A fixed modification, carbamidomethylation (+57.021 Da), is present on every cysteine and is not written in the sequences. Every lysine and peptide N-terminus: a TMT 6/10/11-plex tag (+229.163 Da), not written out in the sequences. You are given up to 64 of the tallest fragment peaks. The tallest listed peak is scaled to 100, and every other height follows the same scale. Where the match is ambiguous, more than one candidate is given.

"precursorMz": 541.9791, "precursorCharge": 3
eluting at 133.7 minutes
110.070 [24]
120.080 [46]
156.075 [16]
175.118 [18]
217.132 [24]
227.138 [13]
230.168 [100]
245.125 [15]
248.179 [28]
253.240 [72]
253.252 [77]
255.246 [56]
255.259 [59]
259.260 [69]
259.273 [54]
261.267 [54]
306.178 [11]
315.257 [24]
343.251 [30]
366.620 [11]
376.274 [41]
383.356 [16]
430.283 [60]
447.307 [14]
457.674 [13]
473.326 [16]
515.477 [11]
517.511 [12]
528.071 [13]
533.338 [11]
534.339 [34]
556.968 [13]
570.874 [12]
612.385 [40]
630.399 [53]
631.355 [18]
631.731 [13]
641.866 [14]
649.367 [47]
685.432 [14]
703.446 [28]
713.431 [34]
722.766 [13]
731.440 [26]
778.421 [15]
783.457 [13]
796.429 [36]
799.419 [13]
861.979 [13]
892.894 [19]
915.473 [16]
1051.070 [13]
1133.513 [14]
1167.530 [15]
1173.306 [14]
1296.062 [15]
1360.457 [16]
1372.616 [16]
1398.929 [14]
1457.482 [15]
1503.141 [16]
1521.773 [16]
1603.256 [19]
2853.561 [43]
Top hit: ISISTPFDSAK (confidence 0.99)
Modifications: only the fixed ones
Calculated mass: 1622.9285 Da
Cleavages seen: 9 of 10
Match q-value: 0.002
Protein's organism: Mytilus galloprovincialis
Precursor neutral mass: 1622.915 Da
Identified fragments: {"120.080": "F immonium", "230.168": "whole tag", "315.257": "a1", "343.251": "b1", "376.274": "y1", "430.283": "b2", "447.307": "y2", "534.339": "y3", "612.385": "b4-H2O", "630.399": "b4", "631.355": "y4-H2O", "649.367": "y4", "703.446": "a5", "713.431": "b5-H2O", "731.440": "b5", "778.421": "y5-H2O", "796.429": "y5"}

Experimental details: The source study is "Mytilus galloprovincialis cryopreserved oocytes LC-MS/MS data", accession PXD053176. The analysed material came from Mytilus galloprovincialis. The sample: material: oocytes; multiplexed conditions: seawater control, DMSO 1.5 M, ethylene glycol 1.5 M, each cryoprotectant with flash freezing or monitored slow freezing; fraction: 7. Digestion of the proteins employed trypsin. For these measurements the instrument was LTQ Orbitrap Elite.